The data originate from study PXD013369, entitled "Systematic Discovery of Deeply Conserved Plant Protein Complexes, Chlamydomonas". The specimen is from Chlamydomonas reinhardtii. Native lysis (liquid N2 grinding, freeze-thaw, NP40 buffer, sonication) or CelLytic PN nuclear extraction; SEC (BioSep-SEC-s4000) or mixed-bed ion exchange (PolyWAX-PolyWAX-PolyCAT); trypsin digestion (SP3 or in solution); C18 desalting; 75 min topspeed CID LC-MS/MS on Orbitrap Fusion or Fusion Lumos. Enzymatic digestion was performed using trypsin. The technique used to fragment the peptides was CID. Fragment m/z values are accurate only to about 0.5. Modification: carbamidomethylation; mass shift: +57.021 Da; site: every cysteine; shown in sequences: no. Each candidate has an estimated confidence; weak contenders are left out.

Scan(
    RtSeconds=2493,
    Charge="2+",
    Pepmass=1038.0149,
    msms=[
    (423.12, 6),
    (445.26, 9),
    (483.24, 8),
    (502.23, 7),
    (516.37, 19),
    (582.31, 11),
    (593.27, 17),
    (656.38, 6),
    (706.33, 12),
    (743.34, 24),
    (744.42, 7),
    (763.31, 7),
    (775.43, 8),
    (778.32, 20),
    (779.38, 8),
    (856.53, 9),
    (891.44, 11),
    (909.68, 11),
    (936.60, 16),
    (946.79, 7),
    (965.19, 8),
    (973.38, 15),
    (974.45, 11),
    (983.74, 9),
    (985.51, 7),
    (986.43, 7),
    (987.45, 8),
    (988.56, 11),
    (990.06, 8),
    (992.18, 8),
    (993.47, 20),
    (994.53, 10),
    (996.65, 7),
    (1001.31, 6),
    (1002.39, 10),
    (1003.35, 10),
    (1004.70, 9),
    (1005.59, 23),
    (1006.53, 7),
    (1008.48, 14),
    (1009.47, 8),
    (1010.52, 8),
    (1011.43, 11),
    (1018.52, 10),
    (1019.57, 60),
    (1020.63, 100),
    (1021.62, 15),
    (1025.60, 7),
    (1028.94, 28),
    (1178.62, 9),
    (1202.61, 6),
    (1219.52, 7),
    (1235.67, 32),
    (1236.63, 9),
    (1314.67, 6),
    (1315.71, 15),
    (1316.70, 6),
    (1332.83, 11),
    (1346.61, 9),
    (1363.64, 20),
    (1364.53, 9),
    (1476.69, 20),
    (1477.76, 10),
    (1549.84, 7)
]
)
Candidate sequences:
1) QELEVIQGGQHISFTCTK - 99%
Molecular formula: C89H143N25O30S | Source protein: Uncharacterized protein (CHLRE_09g392692v5, A8J073) | Position in protein: 86-103 | Taxon: Chlamydomonas reinhardtii | Neutral mass: 2074.015 Da
Annotated peaks:
ion	m/z
b4-NH3	483.24
b5-NH3	582.31
y5	656.38
y6	743.34
y6+i	744.42
y7	856.53
y16^2	909.68
y8	993.47
y8+i	994.53
precursor-H2O^2	1028.94
y10	1178.62
b11-NH3	1202.61
b11	1219.52
y11	1235.67
y11+i	1236.63
b12-H2O	1314.67
b12-NH3	1315.71
b12-NH3+i	1316.70
b12	1332.83
y12-NH3	1346.61
y12	1363.64
y12+i	1364.53
y13	1476.69
y13+i	1477.76
b14-NH3	1549.84